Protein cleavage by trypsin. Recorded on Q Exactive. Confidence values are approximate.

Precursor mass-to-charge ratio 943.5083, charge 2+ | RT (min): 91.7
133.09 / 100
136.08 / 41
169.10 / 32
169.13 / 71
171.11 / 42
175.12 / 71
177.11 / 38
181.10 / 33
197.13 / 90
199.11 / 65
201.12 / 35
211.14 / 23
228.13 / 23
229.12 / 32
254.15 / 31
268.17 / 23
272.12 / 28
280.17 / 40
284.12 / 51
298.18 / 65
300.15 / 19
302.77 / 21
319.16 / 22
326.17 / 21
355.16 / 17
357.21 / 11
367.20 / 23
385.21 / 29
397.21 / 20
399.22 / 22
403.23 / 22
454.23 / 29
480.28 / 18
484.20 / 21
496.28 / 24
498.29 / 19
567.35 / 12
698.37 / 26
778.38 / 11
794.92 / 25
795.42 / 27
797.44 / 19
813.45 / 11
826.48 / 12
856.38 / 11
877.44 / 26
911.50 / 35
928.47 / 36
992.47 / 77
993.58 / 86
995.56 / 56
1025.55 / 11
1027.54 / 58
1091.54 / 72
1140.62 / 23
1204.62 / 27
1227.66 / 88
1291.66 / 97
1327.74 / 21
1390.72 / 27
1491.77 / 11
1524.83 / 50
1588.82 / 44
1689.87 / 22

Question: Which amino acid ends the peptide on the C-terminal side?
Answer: The residue is arginine (R).

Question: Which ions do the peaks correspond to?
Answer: {"169.13": "a2", "175.12": "y1", "197.13": "b2", "280.17": "b3-18", "298.18": "b3", "300.15": "TPT internal", "385.21": "PTVS internal", "397.21": "PTPT internal", "399.22": "TPTV internal", "403.23": "y3", "496.28": "b5", "498.29": "PTVSL internal", "778.38": "y6", "794.92": "y14^2", "795.42": "y14^2 iso1", "813.45": "y7-64", "877.44": "y7", "911.50": "parent-64^2", "928.47": "y8-64", "992.47": "y8", "1027.54": "y9-64", "1091.54": "y9", "1140.62": "y10-64", "1204.62": "y10", "1227.66": "y11-64", "1291.66": "y11", "1390.72": "y12", "1491.77": "y13", "1524.83": "y14-64", "1588.82": "y14", "1689.87": "y15"}

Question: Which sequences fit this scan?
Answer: VPTPTVSLVDVVM[Oxidation]EVER (prob. 0.90)